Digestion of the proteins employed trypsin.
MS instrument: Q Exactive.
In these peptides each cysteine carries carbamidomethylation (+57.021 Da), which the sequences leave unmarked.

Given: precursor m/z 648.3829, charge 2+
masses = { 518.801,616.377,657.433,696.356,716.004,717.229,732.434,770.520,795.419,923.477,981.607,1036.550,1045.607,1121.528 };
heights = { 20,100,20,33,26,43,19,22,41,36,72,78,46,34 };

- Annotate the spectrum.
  [(616.377, "precursor-CH4SO^2"), (657.433, "y6"), (696.356, "b6"), (770.520, "y7"), (795.419, "b7"), (923.477, "b8"), (981.607, "y9-CH4SO"), (1036.550, "b9"), (1045.607, "y9")]

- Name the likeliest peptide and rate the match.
  HLQM[+15.9949]IGVQLLK
Chance of being right: 99%

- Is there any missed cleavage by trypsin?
  Zero.

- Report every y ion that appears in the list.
  y6, y7 and y9.